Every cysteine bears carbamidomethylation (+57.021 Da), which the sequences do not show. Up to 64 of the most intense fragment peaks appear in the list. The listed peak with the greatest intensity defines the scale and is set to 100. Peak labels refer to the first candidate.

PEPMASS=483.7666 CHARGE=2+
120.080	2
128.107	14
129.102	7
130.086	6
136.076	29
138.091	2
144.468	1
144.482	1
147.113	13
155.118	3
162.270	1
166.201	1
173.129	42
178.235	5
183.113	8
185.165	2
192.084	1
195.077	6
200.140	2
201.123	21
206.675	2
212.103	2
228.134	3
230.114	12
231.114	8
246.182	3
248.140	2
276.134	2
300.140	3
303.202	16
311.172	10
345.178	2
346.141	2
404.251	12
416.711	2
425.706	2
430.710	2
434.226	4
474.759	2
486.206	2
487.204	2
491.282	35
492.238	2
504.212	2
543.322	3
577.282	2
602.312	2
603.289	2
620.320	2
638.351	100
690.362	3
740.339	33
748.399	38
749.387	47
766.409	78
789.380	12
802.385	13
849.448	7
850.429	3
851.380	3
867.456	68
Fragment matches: 147.113 (y1 +K), 246.182 (y2 +V), 303.202 (y3 +G), 404.251 (y4 +T), 491.282 (y5 +S), 638.351 (y6 +F), 766.409 (y7 +Q), 867.456 (y8 +T), 201.123 (b2 +VT), 129.102 (y1-H2O), 130.086 (y1-NH3), 748.399 (y7-H2O), 749.387 (y7-NH3), 849.448 (y8-H2O), 850.429 (y8-NH3), 183.113 (b2-H2O), 311.172 (b3-H2O), 173.129 (a2), 474.759 (prec-H2O^2+), 212.103 (TQ-H2O internal), 230.114 (TQ internal), 248.140 (QF-CO internal), 276.134 (QF internal), 345.178 (STGV internal), 120.080 (imm F)
Peptide: VTQFSTGVK 99%
Chemical formula: C43H71N11O14
Error: +0.5 ppm
Share of listed intensity explained: 75%

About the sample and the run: Species listed for the study: Spodoptera frugiperda and Trichoplusia ni. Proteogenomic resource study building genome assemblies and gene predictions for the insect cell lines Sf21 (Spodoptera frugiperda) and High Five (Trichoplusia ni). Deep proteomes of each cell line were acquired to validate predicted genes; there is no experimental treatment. Experimental condition: strain: High Five; material: cells; extract: tryptic peptides, high pH reversed-phase prefractionated; method: MaxQuant Andromeda peak list, HCD FTMS. Proteins were cut into peptides with trypsin. Fragment peaks have been charge-reduced to 1+ wherever their charge could be determined.